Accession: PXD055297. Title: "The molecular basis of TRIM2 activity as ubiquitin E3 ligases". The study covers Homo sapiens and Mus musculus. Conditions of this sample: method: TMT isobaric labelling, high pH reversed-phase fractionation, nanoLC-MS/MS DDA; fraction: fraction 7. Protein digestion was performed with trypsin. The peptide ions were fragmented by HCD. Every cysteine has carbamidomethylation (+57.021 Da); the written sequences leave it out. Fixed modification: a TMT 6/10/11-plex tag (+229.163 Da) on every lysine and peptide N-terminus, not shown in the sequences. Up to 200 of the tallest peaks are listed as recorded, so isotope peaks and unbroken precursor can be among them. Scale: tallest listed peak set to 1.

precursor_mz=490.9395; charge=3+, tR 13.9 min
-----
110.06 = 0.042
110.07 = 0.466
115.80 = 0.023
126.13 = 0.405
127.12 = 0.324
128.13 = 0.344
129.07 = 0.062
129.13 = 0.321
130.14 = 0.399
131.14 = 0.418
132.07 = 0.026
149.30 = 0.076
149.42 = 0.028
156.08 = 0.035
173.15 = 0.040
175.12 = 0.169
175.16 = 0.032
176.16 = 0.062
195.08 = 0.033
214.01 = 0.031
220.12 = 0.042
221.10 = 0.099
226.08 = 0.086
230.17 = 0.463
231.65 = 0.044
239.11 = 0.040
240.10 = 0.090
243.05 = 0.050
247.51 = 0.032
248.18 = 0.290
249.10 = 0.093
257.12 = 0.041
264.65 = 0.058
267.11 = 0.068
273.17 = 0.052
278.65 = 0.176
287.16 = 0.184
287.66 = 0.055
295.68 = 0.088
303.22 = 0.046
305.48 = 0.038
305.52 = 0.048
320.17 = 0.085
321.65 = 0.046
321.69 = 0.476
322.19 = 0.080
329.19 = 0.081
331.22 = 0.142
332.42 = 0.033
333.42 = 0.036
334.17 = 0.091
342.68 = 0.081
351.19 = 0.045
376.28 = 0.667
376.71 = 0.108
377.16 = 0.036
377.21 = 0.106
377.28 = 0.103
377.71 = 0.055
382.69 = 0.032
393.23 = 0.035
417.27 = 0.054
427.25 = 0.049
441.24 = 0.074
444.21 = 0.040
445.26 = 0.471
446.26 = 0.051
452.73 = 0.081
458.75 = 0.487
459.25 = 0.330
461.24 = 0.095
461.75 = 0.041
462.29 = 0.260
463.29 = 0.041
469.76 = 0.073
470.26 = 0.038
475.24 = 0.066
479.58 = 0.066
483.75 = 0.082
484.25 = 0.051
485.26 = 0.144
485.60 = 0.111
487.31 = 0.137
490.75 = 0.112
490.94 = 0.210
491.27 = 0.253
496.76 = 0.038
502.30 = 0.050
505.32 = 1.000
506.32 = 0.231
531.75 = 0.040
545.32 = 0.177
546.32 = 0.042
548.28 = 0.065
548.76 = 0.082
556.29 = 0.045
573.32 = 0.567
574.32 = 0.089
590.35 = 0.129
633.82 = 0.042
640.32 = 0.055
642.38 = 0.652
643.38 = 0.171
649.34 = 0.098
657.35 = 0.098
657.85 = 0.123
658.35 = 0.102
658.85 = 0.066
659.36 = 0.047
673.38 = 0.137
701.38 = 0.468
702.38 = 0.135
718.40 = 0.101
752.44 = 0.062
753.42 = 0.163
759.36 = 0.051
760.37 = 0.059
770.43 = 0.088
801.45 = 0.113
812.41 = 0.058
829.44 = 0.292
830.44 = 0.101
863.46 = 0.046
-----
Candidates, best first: {"TNQQQHEK": 0.99}
Calculated monoisotopic mass: 1469.7992 Da | Precursor mass error: -1.7 ppm | Backbone bonds with an ion: 7 of 7 | Order not shown by the fragments: none
Fragment assignments: 110.07 H immonium, 126.13 reporter ion, 127.12 reporter ion, 128.13 reporter ion, 129.13 reporter ion, 130.14 reporter ion, 131.14 reporter ion, 230.17 cleaved tag, 239.11 int(HE-CO), 249.10 int(HE-H2O), 257.12 int(QQ), 267.11 int(HE), 303.22 a1, 321.69 y3++, 322.19 y3++ 13C, 331.22 b1, 376.28 y1, 376.71 y4-H2O++, 417.27 a2, 427.25 b2-H2O, 441.24 y5-NH3++, 445.26 b2, 446.26 b2 13C, 475.24 b6-NH3++, 483.75 b6++, 485.26 prec-NH3+++, 485.60 prec-NH3+++ 13C, 487.31 y2-H2O, 490.94 prec+++, 491.27 prec+++ 13C, 505.32 y2, 506.32 y2 13C, 545.32 a3, 546.32 a3 13C, 548.28 b7++, 556.29 b3-NH3, 573.32 b3, 574.32 b3 13C, 642.38 y3, 643.38 y3 13C, 673.38 a4, 701.38 b4, 702.38 b4 13C, 753.42 y4-NH3, 770.43 y4, 801.45 a5, 812.41 b5-NH3, 829.44 b5, 830.44 b5 13C